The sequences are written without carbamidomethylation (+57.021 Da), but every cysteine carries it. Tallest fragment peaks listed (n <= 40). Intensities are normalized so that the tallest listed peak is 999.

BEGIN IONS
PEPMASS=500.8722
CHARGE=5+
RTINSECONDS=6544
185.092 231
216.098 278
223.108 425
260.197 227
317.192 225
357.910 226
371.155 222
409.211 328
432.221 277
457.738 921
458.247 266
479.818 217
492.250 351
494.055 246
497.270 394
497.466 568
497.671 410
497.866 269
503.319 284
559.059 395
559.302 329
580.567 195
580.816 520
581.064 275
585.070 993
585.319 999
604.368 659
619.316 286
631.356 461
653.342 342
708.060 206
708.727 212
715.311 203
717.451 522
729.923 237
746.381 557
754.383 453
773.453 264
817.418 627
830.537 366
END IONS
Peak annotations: 260.197 -> y2 +LK, 503.319 -> y4 +DK, 604.368 -> y5 +T, 717.451 -> y6 +L, 830.537 -> y7 +I, 479.818 -> y8 2+ +K, 357.910 -> y9 3+ +I, 729.923 -> y12 2+ +EEE, 708.060 -> y17 3+, 715.311 -> b11 2+, 223.108 -> a2, 497.270 -> precursor-H2O 5+, 497.466 -> precursor-NH3 5+, 497.671 -> precursor-NH3 5+ isotope
Hits:
1) YSQKEDKYEEEIKILTDKLK: 90%
Precursor error: +5.5 ppm
Matched intensity: 32%
Protein match: Tropomyosin alpha-3 chain (TPM3, P06753)
Species: Homo sapiens
Precursor neutral mass: 2499.325 Da
Residues whose order the peaks leave open: Y1-Q3, K4-Y8, D17-K18, L19-K20

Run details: Source species: Homo sapiens. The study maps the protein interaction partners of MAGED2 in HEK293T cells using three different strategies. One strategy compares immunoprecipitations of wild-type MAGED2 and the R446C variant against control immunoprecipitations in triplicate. The proteins underwent trypsin digestion. The fragmentation method was HCD.